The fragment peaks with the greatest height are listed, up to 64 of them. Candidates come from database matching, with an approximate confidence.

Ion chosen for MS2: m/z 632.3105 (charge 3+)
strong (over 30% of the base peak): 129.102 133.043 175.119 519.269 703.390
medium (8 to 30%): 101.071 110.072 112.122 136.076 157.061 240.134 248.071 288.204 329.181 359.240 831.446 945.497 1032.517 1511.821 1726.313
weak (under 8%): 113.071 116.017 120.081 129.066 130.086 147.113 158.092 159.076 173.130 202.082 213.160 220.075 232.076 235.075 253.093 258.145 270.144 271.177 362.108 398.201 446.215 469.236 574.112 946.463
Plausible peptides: {"EKASSSIC(+57.02)SNQALC(+57.02)ALR": "near certain"}
Calculated mass: 1893.9037 Da | Precursor error: +3.2 ppm | Explained intensity: 67% | Bonds covered: 10 of 16 | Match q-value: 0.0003 | Observed mass: 1893.910 Da | Order not shown by the fragments: E1-K2, S4-C8, A12-L13
Peak annotations: 101.071 = Q immonium; 133.043 = C(cam) immonium; 158.092 = y(1)-17; 159.076 = int. AS; 175.119 = y(1); 202.082 = int. SN; 220.075 = int. C(+57.02)S-28; 232.076 = int. C(+57.02)A; 240.134 = b(2)-18; 248.071 = int. C(+57.02)S; 258.145 = b(2); 271.177 = y(2)-17; 288.204 = y(2); 329.181 = b(3); 359.240 = y(3); 398.201 = b(4)-18; 519.269 = y(4); 703.390 = y(6); 831.446 = y(7); 945.497 = y(8); 1032.517 = y(9)

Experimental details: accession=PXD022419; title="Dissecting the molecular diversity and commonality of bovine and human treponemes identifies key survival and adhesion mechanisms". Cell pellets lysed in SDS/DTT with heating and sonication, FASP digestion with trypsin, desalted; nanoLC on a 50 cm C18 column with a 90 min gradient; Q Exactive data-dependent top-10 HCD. The proteins were cleaved with trypsin. MS used: Q Exactive.